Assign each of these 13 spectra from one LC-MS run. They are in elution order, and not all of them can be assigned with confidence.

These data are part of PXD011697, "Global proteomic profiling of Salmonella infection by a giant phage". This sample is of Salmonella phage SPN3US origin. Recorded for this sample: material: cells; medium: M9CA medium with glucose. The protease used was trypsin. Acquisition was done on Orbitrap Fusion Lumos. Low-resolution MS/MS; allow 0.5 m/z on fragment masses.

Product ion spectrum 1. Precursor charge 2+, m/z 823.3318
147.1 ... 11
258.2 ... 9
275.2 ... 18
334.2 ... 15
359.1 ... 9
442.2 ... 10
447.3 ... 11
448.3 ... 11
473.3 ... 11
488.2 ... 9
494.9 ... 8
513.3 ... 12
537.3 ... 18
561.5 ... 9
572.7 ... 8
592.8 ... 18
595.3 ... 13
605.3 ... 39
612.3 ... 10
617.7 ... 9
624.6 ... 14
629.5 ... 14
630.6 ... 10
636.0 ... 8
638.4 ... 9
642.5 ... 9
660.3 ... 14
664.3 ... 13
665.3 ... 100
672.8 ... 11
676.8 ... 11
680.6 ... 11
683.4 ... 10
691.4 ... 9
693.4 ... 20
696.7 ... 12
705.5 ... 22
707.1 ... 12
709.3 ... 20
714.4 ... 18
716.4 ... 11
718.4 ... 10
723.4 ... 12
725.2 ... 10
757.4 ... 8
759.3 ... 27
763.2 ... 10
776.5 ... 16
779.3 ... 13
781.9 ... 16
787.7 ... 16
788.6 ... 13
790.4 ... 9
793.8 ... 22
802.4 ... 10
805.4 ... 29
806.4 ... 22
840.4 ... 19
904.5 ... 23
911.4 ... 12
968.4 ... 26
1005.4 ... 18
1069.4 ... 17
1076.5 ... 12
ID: GDGEM[Oxidation]ATGAMGVM[Dioxidation]DQK - 0.85
Monoisotopic mass: 1644.6430 Da
Bond coverage: 8 of 15
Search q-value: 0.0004
Assigned peaks: 147.1 = y1+, 275.2 = y2+, 359.1 = b4+, 488.2 = b5-H2O+, 660.3 = b7-H2O+, 709.3 = y6+, 840.4 = y7+, 911.4 = y8+, 968.4 = y9+, 1069.4 = y10+

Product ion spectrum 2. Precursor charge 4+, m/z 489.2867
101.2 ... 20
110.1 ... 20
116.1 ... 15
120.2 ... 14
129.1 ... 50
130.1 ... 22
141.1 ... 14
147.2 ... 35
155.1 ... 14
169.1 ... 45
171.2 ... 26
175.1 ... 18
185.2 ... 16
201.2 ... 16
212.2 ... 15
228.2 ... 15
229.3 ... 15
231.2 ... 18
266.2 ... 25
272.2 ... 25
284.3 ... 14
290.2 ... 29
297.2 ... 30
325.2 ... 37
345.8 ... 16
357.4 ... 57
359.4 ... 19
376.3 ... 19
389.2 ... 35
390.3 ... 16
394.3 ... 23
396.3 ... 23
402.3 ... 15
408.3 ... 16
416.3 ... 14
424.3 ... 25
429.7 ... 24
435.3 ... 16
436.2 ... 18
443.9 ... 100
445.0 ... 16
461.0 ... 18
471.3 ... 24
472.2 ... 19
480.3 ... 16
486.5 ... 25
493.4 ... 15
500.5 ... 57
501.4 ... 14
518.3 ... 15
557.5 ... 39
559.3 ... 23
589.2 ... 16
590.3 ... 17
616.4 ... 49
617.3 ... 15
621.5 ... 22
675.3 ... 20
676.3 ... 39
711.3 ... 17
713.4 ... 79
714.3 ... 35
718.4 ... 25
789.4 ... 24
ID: KHQKPVPALNQPGGIVE[Methyl]K - 0.90
Monoisotopic mass: 1953.1160 Da
Bond coverage: 11 of 17
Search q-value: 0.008
Assigned peaks: 110.1 = immonium H, 129.1 = y1-H2O+, 147.2 = y1+, 266.2 = b2+, 272.2 = y2-H2O+, 290.2 = y2+, 357.4 = y7++, 389.2 = y3+, 408.3 = b7++, 443.9 = b8++, 500.5 = b9++, 557.5 = b10++, 559.3 = y5+, 616.4 = y6+, 617.3 = y6+ 13C, 621.5 = b11++, 713.4 = y7+, 714.3 = y7+ 13C

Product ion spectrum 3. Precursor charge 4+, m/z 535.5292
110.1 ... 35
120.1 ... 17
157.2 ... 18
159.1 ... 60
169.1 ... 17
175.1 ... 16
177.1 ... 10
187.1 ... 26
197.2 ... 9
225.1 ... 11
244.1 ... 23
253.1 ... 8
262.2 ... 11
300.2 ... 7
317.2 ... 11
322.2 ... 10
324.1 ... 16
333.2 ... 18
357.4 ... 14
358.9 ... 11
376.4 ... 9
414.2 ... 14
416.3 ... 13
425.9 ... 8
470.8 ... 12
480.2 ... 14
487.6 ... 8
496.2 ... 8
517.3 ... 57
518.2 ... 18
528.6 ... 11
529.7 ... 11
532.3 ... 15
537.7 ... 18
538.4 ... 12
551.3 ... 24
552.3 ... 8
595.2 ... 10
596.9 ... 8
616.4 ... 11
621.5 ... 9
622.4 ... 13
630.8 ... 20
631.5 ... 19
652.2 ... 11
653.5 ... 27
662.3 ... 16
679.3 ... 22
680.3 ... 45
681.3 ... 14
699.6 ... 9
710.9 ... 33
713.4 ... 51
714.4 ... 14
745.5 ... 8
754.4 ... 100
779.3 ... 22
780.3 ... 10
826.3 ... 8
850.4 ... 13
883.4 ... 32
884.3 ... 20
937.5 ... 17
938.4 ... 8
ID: ALHDENVVWHSHPVTVAAR with an M+1 precursor - 0.98
Monoisotopic mass: 2137.0817 Da
Bond coverage: 12 of 18
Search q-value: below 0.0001
Assigned peaks: 110.1 = immonium H, 157.2 = a2+ or y1-H2O+, 159.1 = immonium W, 175.1 = y1+, 300.2 = y3-NH3+, 317.2 = y3+, 322.2 = b3+, 357.4 = y7++, 416.3 = y4+, 425.9 = y8++, 517.3 = y5+, 518.2 = y5+ 13C, 616.4 = y6+, 630.8 = y11++, 662.3 = b6-H2O+, 680.3 = b6+, 681.3 = b6+ 13C, 713.4 = y7+, 714.4 = y7+ 13C, 779.3 = b7+, 780.3 = b7+ 13C, 850.4 = y8+ or a8+, 937.5 = y9+, 938.4 = y9+ 13C

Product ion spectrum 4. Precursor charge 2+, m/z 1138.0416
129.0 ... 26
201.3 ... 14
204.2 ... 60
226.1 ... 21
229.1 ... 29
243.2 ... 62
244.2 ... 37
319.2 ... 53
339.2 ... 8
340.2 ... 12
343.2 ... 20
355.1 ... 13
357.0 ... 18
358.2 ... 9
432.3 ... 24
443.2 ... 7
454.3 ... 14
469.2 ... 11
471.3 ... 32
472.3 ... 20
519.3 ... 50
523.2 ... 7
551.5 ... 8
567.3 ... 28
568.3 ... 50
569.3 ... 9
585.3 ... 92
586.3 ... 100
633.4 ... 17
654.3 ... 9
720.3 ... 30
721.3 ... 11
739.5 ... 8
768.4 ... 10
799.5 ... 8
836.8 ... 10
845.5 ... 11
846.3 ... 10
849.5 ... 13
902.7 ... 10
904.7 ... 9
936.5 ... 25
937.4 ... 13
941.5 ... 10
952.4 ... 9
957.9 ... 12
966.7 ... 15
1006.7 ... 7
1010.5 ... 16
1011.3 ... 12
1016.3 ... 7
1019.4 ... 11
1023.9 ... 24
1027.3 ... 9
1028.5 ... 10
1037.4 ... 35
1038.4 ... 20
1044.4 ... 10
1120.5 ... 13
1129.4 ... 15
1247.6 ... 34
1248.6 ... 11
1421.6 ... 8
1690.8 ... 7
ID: VENKNPGN[Deamidated]SSPITSESNSIDGK - 0.85 or VENKN[Deamidated]PGNSSPITSESNSIDGK - 0.10
Monoisotopic mass: 2274.0612 Da
Bond coverage: 17 of 21
Assigned peaks (first sequence): 201.3 = a2+, 204.2 = y2+, 229.1 = b2+, 319.2 = y3+, 343.2 = b3+, 432.3 = y4+, 443.2 = a4+, 454.3 = b4-NH3+, 471.3 = b4+, 519.3 = y5+, 567.3 = b5-H2O+, 568.3 = b5-NH3+, 569.3 = b5-NH3+ 13C, 585.3 = b5+, 633.4 = y6+, 654.3 = a6+, 720.3 = y7+, 739.5 = b7+, 849.5 = y8+, 936.5 = y9+, 937.4 = y9+ 13C, 941.5 = b9+, 1010.5 = b10-H2O+, 1011.3 = b10-H2O+ 13C, 1023.9 = y20++, 1028.5 = b10+, 1037.4 = y10+, 1038.4 = y10+ 13C, 1247.6 = y12+, 1248.6 = y12+ 13C, 1421.6 = y14+, 1690.8 = y17+

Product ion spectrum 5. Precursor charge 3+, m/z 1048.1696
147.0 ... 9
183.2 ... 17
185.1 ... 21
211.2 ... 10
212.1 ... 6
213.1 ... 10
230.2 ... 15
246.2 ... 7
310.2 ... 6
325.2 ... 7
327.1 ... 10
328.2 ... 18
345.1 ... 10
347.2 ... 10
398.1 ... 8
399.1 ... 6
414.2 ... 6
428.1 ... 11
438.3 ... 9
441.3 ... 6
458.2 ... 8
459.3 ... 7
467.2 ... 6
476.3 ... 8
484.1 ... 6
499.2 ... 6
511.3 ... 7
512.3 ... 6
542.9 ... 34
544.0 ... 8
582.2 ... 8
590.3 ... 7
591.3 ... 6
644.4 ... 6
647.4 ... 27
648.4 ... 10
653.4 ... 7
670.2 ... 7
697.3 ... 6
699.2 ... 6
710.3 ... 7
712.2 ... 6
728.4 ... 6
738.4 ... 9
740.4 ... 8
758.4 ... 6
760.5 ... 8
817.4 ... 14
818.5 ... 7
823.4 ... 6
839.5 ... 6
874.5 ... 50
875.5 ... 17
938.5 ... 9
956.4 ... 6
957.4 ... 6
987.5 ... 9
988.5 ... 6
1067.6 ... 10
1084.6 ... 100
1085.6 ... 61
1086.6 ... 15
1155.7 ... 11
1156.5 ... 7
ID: IVDSNN[Deamidated]NAQQNNTQTQDTAPLGGLGNETVK - 0.35 or IVDSN[Deamidated]NNAQQNNTQTQDTAPLGGLGNETVK - 0.15 or IVDSNNN[Deamidated]AQQNNTQTQDTAPLGGLGNETVK - 0.10 or IVDSNNNAQQN[Deamidated]NTQTQDTAPLGGLGNETVK - 0.10
Assigned peaks (first sequence): 147.0 = y1+, 185.1 = a2+, 213.1 = b2+, 246.2 = y2+, 310.2 = b3-H2O+, 328.2 = b3+, 347.2 = y3+, 458.2 = y4-H2O+, 476.3 = y4+, 511.3 = b5-H2O+, 542.9 = y11++, 590.3 = y5+, 644.4 = b6+, 647.4 = y6+, 648.4 = y6+ 13C, 740.4 = b7-H2O+, 758.4 = b7+, 760.5 = y7+, 817.4 = y8+, 818.5 = y8+ 13C, 874.5 = y9+, 875.5 = y9+ 13C, 957.4 = b9+, 987.5 = y10+, 988.5 = y10+ 13C, 1084.6 = y11+, 1085.6 = y11+ 13C, 1155.7 = y12+, 1156.5 = y12+ 13C

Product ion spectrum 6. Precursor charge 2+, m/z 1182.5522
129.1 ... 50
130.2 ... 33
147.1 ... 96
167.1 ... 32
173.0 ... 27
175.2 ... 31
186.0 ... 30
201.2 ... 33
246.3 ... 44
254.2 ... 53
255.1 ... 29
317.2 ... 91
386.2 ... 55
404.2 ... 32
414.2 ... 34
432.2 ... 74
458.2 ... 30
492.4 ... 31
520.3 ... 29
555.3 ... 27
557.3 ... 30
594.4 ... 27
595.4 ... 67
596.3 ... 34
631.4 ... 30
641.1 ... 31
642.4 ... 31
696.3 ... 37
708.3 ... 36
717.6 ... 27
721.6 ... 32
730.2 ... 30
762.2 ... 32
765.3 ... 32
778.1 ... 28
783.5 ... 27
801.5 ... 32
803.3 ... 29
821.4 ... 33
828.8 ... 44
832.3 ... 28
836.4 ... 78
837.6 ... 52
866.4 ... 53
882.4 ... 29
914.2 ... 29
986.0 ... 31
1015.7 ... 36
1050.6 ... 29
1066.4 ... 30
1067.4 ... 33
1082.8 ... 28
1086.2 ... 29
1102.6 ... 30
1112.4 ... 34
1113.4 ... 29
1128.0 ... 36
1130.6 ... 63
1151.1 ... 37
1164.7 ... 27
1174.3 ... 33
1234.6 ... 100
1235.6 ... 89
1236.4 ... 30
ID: LSANW[Trp->Kynurenin]M[Oxidation]AAAGHPGEDAGLYDAVK - 0.70
Assigned peaks: 129.1 = y1-H2O+, 147.1 = y1+, 201.2 = b2+, 246.3 = y2+, 254.2 = b3-H2O+, 317.2 = y3+, 386.2 = b4+, 432.2 = y4+, 595.4 = y5+, 596.3 = y5+ 13C, 708.3 = y6+, 765.3 = y7+, 821.4 = y17++, 836.4 = y8+, 837.6 = y8+ 13C, 1082.8 = y21++, 1130.6 = b11+, 1234.6 = y12+, 1235.6 = y12+ 13C

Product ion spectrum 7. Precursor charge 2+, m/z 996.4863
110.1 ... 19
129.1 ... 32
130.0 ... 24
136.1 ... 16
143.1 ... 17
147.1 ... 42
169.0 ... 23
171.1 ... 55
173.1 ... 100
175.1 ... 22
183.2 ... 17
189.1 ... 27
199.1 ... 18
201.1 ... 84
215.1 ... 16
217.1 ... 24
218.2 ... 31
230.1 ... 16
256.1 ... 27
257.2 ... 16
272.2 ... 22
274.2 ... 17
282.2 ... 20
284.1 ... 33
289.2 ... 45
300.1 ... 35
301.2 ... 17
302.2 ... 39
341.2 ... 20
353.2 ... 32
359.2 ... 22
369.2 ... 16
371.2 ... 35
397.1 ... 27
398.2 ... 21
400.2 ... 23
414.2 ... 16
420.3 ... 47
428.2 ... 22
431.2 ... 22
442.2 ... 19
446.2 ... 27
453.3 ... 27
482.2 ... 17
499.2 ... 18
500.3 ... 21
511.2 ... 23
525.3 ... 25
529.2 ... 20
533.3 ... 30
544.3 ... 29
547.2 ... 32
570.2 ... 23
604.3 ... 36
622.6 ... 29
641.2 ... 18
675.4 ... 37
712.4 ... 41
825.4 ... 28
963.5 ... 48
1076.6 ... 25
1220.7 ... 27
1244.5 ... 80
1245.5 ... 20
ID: SITSEGGDPALC[Carbamidomethyl]QAALMAAK with an M+1 precursor - 0.99
Monoisotopic mass: 1989.9500 Da
Bond coverage: 12 of 19
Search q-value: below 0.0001
Assigned peaks: 129.1 = y1-H2O+, 147.1 = y1+, 173.1 = a2+, 183.2 = b2-H2O+, 201.1 = b2+, 218.2 = y2+, 272.2 = y3-NH3+, 274.2 = a3+, 284.1 = b3-H2O+, 289.2 = y3+, 302.2 = b3+, 371.2 = b4-H2O+, 420.3 = y4+, 500.3 = b5-H2O+, 533.3 = y5+, 604.3 = y6+, 675.4 = y7+, 963.5 = y9+, 1076.6 = y10+, 1244.5 = y12+, 1245.5 = y12+ 13C

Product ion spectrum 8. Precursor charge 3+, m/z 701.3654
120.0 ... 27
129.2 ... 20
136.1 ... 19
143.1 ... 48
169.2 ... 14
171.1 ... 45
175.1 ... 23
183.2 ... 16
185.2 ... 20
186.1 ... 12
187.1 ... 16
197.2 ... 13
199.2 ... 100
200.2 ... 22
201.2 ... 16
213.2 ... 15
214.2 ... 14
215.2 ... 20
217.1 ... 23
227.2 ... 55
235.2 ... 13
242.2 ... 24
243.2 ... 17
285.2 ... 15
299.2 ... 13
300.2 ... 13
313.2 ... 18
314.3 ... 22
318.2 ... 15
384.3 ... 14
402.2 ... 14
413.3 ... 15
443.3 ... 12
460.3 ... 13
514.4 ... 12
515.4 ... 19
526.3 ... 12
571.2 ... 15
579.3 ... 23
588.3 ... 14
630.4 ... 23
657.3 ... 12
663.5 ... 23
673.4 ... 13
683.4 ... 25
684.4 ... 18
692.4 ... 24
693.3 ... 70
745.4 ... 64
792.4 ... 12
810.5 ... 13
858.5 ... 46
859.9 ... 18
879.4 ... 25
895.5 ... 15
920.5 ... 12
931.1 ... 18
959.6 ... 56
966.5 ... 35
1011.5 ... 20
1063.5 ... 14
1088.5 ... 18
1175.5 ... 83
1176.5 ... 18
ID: AVAAAVEELK[Carbamidomethyl]ALSVPC[Carbamidomethyl]SDSK - 0.70
Assigned peaks: 143.1 = a2+, 171.1 = b2+, 175.1 = y3++, 217.1 = y2-NH3+, 242.2 = b3+, 285.2 = a4+, 313.2 = b4+, 384.3 = b5+, 693.3 = y6+, 792.4 = y7+, 810.5 = y14++, 859.9 = y15++, 879.4 = y8+, 895.5 = y16++, 931.1 = y17++, 966.5 = y18++, 1063.5 = y10+

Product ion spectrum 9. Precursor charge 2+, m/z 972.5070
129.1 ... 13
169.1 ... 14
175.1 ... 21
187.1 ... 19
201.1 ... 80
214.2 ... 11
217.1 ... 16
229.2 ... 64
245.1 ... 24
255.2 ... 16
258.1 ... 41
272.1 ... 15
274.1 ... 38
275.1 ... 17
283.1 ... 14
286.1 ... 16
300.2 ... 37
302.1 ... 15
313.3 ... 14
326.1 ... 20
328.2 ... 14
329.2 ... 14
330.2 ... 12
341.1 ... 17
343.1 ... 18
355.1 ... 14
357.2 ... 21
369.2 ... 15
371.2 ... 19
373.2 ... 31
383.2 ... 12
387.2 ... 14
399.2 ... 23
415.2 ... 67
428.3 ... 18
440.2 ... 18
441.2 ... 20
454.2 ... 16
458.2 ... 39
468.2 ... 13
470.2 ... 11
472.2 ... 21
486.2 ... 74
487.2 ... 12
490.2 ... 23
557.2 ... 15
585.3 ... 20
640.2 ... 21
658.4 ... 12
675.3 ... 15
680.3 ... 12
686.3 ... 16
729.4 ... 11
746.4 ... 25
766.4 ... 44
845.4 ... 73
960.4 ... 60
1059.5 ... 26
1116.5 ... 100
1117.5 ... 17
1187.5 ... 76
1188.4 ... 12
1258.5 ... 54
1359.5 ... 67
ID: DIADAVTAAGVDVAK[Carbamidomethyl]SEVR - 0.90
Monoisotopic mass: 1942.9960 Da
Bond coverage: 16 of 18
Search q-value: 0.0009
Assigned peaks: 175.1 = y1+, 201.1 = a2+, 229.2 = b2+, 272.1 = a3+, 274.1 = y2+, 300.2 = b3+, 415.2 = b4+, 468.2 = b5-H2O+, 486.2 = b5+, 487.2 = b5+ 13C, 490.2 = y4+, 557.2 = a6+, 585.3 = b6+, 658.4 = a7+ or y5-NH3+, 675.3 = y5+, 680.3 = y13++, 686.3 = b7+, 729.4 = a8+ or y6-NH3+, 746.4 = y6+, 845.4 = y7+, 960.4 = y8+, 1059.5 = y9+, 1116.5 = y10+, 1117.5 = y10+ 13C, 1187.5 = y11+, 1188.4 = y11+ 13C, 1258.5 = y12+, 1359.5 = y13+

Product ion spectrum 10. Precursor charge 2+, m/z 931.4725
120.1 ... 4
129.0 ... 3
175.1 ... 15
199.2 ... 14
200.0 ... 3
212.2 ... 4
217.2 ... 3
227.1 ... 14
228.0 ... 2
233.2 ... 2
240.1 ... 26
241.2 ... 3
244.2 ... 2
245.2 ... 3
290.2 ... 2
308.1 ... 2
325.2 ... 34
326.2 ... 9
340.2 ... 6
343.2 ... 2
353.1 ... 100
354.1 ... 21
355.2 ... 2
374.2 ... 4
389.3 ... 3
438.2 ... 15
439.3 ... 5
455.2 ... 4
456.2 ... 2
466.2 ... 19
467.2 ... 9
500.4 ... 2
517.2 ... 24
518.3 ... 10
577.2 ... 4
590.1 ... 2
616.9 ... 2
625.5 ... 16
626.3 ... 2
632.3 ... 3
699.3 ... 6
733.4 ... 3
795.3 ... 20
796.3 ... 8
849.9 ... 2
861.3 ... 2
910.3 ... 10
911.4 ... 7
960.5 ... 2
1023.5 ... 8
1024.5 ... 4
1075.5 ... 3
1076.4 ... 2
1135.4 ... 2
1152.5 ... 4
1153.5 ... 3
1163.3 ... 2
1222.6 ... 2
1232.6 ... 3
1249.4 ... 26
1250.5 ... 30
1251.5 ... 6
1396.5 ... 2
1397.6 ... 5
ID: [Glu->pyro-Glu]-EQIIFPEIDYDKVDR - 0.75
Assigned peaks: 120.1 = immonium F, 175.1 = y1+, 212.2 = a2+, 240.1 = b2+, 290.2 = y2+, 325.2 = a3+, 353.1 = b3+, 354.1 = b3+ 13C, 389.3 = y3+, 438.2 = a4+, 466.2 = b4+, 500.4 = y4-NH3+, 517.2 = y4+, 518.3 = y4+ 13C, 625.5 = y10++, 632.3 = y5+, 795.3 = y6+, 796.3 = y6+ 13C, 910.3 = y7+, 911.4 = y7+ 13C, 1023.5 = y8+, 1024.5 = y8+ 13C, 1152.5 = y9+, 1153.5 = y9+ 13C, 1232.6 = y10-NH3+, 1249.4 = y10+, 1396.5 = y11+

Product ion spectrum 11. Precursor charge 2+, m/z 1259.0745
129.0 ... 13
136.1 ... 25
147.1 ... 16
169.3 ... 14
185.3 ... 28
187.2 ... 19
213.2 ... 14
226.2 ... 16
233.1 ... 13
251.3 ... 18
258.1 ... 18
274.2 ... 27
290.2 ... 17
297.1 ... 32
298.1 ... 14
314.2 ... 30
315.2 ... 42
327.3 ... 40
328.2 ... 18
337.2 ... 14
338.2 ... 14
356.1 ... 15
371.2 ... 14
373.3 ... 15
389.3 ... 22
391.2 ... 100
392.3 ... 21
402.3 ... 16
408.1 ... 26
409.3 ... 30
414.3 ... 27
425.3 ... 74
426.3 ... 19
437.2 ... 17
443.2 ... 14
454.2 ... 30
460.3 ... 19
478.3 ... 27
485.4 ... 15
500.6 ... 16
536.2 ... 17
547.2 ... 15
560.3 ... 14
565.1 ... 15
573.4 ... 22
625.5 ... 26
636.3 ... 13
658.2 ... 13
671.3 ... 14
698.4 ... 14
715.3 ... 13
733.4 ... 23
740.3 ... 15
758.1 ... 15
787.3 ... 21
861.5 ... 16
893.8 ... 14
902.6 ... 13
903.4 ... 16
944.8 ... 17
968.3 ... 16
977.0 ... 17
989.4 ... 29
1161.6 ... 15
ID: YSGEQPAGAQPFSLDDLDFSPM[Oxidation]K with an M+1 precursor - 0.99
Monoisotopic mass: 2515.1213 Da
Bond coverage: 11 of 22
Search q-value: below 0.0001
Assigned peaks: 147.1 = y1+, 233.1 = b2-H2O+, 251.3 = b2+, 290.2 = b3-H2O+, 373.3 = y3-H2O+, 391.2 = y3+, 392.3 = y3+ 13C, 437.2 = b4+, 460.3 = y4-H2O+, 478.3 = y4+, 547.2 = b5-H2O+, 565.1 = b5+, 625.5 = y5+, 715.3 = b7-H2O+, 733.4 = b7+, 740.3 = y6+, 861.5 = b9+, 989.4 = b10+

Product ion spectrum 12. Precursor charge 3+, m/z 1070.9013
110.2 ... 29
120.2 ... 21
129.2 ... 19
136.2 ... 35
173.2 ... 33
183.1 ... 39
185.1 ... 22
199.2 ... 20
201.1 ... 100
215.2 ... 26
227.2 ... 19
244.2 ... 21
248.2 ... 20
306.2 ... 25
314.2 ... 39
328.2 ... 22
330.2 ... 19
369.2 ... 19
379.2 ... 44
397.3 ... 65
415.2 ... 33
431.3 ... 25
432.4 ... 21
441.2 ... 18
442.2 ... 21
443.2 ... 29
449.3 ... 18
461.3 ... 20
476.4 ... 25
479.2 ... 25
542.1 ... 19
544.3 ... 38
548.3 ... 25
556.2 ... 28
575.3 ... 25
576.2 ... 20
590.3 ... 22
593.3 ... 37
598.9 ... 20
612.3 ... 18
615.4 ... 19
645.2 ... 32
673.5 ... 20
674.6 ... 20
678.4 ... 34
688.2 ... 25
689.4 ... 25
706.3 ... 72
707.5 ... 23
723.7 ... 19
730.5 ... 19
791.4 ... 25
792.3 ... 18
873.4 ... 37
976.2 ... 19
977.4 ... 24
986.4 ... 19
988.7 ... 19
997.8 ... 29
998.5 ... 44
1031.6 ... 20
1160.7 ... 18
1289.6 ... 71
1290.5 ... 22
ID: EALTFDDVLLVPAHSTVLPNTADLSTQ[Deamidated]LTK - 0.70
Assigned peaks: 110.2 = immonium H, 120.2 = immonium F, 129.2 = y1-H2O+, 173.2 = a2+, 183.1 = b2-H2O+, 201.1 = b2+, 248.2 = y2+, 314.2 = b3+, 415.2 = b4+, 544.3 = b5-H2O+, 678.4 = y6+, 791.4 = y7+, 873.4 = b8-H2O+, 977.4 = y9+, 986.4 = b9-H2O+, 1160.7 = y22++, 1289.6 = y12+, 1290.5 = y12+ 13C

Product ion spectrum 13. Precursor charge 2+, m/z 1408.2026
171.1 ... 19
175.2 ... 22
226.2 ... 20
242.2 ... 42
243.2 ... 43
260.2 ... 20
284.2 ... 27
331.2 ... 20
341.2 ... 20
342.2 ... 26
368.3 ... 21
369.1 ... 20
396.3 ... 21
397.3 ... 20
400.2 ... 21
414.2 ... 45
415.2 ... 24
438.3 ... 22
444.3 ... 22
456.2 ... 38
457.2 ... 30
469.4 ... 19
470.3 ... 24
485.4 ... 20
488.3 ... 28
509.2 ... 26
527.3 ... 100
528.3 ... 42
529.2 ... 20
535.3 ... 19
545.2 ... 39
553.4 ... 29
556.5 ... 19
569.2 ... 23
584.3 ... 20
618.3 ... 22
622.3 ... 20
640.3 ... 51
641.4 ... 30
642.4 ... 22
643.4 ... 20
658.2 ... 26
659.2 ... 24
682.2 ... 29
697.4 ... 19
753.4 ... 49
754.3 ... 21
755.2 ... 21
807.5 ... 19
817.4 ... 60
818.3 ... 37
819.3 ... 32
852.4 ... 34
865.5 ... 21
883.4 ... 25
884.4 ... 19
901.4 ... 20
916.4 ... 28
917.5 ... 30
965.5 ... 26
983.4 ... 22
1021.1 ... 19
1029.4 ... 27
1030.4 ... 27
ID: LGAMATINQVIDQETAQLVAEEM[Oxidation]GHK with an M+2 precursor - 0.75 or LGAMATINQ[Deamidated]VIDQETAQLVAEEM[Oxidation]GHK with an M+1 precursor - 0.05 or LGAMATIN[Deamidated]QVIDQETAQLVAEEM[Oxidation]GHK with an M+1 precursor - 0.05
Assigned peaks (first sequence): 171.1 = b2+, 242.2 = b3+, 284.2 = y2+, 341.2 = y3+, 444.3 = b5+, 470.3 = y4-H2O+, 488.3 = y4+, 527.3 = b6-H2O+, 528.3 = b6-H2O+ 13C, 545.2 = b6+, 640.3 = b7-H2O+, 658.2 = b7+, 817.4 = y7+, 818.3 = y7+ 13C, 883.4 = b9-NH3+, 916.4 = y8+, 1029.4 = y9+